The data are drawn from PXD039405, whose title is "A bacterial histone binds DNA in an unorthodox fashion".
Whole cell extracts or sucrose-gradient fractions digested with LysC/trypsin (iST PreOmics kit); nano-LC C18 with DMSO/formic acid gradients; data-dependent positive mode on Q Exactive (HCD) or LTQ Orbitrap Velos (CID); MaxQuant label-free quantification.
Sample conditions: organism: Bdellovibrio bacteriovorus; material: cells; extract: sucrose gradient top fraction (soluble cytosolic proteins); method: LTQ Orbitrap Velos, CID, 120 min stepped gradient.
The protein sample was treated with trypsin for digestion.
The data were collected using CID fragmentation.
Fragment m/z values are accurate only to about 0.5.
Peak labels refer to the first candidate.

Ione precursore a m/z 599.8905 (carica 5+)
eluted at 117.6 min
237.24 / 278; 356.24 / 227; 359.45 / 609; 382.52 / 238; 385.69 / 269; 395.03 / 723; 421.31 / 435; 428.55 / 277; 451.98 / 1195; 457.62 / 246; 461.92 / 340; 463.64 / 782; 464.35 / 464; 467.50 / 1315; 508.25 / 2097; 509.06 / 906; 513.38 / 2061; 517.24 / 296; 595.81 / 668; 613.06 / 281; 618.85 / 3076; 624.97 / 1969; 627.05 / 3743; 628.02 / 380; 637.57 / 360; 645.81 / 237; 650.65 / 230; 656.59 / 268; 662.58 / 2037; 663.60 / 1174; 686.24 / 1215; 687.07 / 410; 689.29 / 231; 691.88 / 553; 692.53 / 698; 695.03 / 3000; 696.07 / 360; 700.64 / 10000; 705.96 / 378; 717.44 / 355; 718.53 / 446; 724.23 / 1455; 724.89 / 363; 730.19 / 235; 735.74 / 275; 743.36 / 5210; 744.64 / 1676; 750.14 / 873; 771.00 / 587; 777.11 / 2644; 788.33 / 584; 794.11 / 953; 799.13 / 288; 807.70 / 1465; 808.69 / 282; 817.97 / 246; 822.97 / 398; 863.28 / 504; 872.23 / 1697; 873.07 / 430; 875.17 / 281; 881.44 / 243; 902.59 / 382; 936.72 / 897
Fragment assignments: y8²⁺ at 513.38; y10²⁺ at 627.05; y12²⁺ at 750.14; y13²⁺ at 807.70; y15²⁺ at 936.72; y15³⁺ at 624.97; y16³⁺ at 662.58; y18³⁺ at 724.23; y19³⁺ at 743.36; y20³⁺ at 777.11; b2 at 237.24; b4 at 421.31; b5 at 508.25; y17³⁺ or y11²⁺ at 700.64; y14²⁺ or b16²⁺ at 872.23; b5 iso1 at 509.06
Putative peptide: VHAISC(cam)TGANLEEDVFNLVAHNHYER
ID confidence: 99%
Modified residues: carbamidomethylation on C6
Elemental formula: C129H195N39O42S
Calculated monoisotopic mass: 2994.4043 Da
Intensity explained: 57%
Bond coverage: 12 of 25
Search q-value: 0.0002
Precursor neutral mass: 2994.416 Da
Order not shown by the fragments: V1-H2, A3-I4, A9-N10, V15-F16, N17-L18, V19-R26